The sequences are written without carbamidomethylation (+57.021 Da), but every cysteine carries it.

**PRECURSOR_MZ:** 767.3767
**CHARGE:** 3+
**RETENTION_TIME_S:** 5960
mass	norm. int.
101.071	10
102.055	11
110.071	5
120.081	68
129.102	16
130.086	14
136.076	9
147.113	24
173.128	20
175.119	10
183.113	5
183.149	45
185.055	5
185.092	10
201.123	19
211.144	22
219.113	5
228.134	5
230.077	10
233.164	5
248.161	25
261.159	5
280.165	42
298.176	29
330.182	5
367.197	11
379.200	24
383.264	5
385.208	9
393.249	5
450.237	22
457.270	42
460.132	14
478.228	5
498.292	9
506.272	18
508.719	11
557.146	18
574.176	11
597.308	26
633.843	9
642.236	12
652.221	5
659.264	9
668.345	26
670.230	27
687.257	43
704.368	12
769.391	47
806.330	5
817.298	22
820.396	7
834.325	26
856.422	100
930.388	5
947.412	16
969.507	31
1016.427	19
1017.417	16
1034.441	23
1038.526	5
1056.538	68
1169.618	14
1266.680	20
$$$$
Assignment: NDN(+0.98)DNIFLSPLSISTAFAMTK (confidence 90%)
Molecular formula: C101H158N24O35S
Precursor mass error: +1.8 ppm
Intensity explained: 85%
Backbone bonds with an ion: 18 of 20
Protein match: Antithrombin-III (SERPINC1, P01008)
Location: 103-123
Species: Homo sapiens
Observed mass: 2299.108 Da
Order taken from the database: N1-D2, N3-D4
Interpreted peaks:
120.081,imm(F)
129.102,y1-18
130.086,y1-17
147.113,y1
173.128,int LS-28
183.113,int LS-18
183.149,int PL-28
185.092,int SP
201.123,int LS
211.144,int PL
219.113,int AF
228.134,int NI
230.077,b2
233.164,int IF-28
248.161,y2
261.159,int IF
280.165,int LSP-18
298.176,int LSP
379.200,y3
385.208,int SPLS
450.237,y4
460.132,b4
498.292,int PLSIS
557.146,b5-17
574.176,b5
597.308,y5
633.843,y12^2
659.264,a6
668.345,y6
670.230,b6-17
687.257,b6
769.391,y7
806.330,a7
817.298,b7-17
834.325,b7
856.422,y8
930.388,b8-17
947.412,b8
969.507,y9
1016.427,b9-18
1017.417,b9-17
1034.441,b9
1038.526,y10-18
1056.538,y10
1169.618,y11
1266.680,y12

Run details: The origin of the sample is Homo sapiens. The sample: extract: depleted plasma, basic reversed-phase peptide fraction; fraction: 8. Proteolysis was carried out with trypsin. Fragmentation: HCD.